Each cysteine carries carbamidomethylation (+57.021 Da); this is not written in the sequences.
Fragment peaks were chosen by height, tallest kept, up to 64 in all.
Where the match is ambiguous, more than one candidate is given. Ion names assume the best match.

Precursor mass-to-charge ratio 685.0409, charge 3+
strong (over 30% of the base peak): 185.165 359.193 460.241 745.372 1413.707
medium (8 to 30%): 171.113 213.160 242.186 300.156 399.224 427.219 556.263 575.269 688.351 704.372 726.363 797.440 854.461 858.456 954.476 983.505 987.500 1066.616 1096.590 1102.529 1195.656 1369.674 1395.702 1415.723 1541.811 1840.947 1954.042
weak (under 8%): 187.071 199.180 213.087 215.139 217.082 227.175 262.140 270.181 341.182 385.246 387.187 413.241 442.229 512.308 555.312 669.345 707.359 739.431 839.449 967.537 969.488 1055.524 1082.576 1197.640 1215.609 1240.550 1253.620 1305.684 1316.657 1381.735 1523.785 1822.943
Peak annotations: y2 262.14; y3 359.19; y4 460.24; y5 575.27; y6 688.35; y7 745.37; y8 858.46; y9 987.50; y10 1102.53; y11 1215.61; y12 1316.66; y13 1413.71; y13(2+) 707.36; y14 1541.81; y17 1840.95; y18 1954.04; b2 213.16; b3 270.18; b4 399.22; b5 512.31; b10 1066.62; b11 1195.66; b15(2+) 797.44; y3-H2O 341.18; y4-H2O 442.23; y9-H2O 969.49; y13-H2O 1395.70; y14-H2O 1523.79; y17-H2O 1822.94; b16-NH3(2+) 839.45; a2 185.17; a3 242.19; internal LG 171.11; internal GE 187.07; internal PD 213.09; internal TL 215.14; internal DT 217.08; internal LGE 300.16; internal GIDT 387.19; internal LGEI 413.24; internal PTLD 427.22; internal PTLDE 556.26; internal PTLDEL 669.35
Candidate: VLGEIKPTLDELGIDTPDK
Assignment confidence: firm
Alternatives: -
Chemical formula: C91H153N21O32 | Calculated monoisotopic mass: 2052.0991 Da | Precursor mass error: +0.9 ppm | Matched intensity: 83% | Bond coverage: 17 of 18 | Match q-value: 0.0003 | Cleavage: one end was not made by the enzyme

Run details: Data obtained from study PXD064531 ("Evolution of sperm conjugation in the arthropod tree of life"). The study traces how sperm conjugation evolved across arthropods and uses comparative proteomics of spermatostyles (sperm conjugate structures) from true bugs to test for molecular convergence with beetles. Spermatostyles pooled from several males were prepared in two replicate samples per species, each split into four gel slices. Experimental condition: organism: Cuerna striata; material: spermatostyles (pooled from several males); extract: SDS-PAGE gel slice, in-gel tryptic digest; fraction: gel slice 4. Enzymatic digestion was performed using trypsin. Spectrometer: Orbitrap Fusion Lumos.